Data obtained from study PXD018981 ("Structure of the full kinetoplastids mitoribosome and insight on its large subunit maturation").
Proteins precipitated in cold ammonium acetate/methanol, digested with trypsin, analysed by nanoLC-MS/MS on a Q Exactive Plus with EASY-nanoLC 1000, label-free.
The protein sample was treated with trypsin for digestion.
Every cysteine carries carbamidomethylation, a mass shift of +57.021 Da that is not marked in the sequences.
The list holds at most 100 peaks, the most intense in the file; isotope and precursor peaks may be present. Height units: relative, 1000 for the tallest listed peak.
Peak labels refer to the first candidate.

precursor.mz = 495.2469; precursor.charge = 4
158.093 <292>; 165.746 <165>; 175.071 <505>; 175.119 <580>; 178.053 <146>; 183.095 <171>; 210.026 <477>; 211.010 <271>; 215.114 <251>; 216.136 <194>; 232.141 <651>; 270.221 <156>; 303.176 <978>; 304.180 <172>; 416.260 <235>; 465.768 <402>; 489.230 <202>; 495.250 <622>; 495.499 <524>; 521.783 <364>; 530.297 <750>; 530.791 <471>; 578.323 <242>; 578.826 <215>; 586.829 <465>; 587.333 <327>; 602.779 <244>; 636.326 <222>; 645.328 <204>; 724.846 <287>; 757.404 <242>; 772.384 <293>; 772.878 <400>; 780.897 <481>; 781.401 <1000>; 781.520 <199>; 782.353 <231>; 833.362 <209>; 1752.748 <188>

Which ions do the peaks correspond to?
175.119	y1
232.141	y2
303.176	y3
416.260	y4
530.297	y5
465.768	y8(2+)
586.829	y10(2+)
780.897	y14(2+)
602.779	b11(2+)
724.846	b13(2+)
158.093	y1-NH3
215.114	y2-NH3
757.404	y7-NH3
521.783	y9-NH3(2+)
578.323	y10-NH3(2+)
772.384	y14-NH3(2+)
175.071	a2
495.250	precursor(4+)
216.136	internal-SK
304.180	y3 iso1
495.499	precursor(4+) iso1
578.826	y10-NH3(2+) iso1
587.333	y10(2+) iso1

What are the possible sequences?
#1 DSSKGTDDLERLMNLAGR (almost certain)

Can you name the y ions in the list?
y1, y2, y3, y4, y5, y8, y10 and y14.

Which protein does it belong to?
Uncharacterized protein (C4B63_230g13, A0A2V2UK66, Trypanosoma cruzi), residues 124 to 141; number of other genes with the same peptide: 2.